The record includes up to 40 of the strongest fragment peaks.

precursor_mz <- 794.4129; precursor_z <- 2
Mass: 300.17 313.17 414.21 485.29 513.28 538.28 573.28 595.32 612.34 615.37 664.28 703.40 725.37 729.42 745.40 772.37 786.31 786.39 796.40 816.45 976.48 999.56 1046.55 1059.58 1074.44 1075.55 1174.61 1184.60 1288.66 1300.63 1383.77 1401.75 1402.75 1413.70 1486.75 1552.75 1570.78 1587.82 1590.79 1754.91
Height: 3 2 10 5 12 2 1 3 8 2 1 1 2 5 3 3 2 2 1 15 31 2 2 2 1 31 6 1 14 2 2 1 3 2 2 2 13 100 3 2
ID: WLNVVC(cam)SNDVLIR
Estimated probability: 99%
Monoisotopic mass: 1586.8239 Da | Matched intensity: 83% | Cleavages seen: 10 of 12 | Protein match: Vacuolar protein sorting-associated protein 17 (PDIGIT_LOCUS7819, A0A9W4UH22) | Precursor neutral mass: 1586.811 Da
Interpreted peaks: 615.37: y5; 729.42: y6 +N; 816.45: y7 +S; 976.48: y8 +C(cam); 1075.55: y9 +V; 538.28: y9++; 1174.61: y10 +V; 1288.66: y11 +N; 1401.75: y12 +L; 300.17: b2 +WL; 414.21: b3 +N; 513.28: b4 +V; 612.34: b5 +V; 772.37: b6 +C(cam); 1300.63: b11; 1413.70: b12 +I; 595.32: b5-NH3; 485.29: a4; 1587.82: precursor

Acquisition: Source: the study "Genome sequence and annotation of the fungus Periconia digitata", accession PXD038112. The sample was prepared from Periconia digitata. Experimental condition: strain: Y3 (CNCM I-4278); material: mycelium. Enzyme used for proteolysis: trypsin. Spectra were acquired on timsTOF Pro.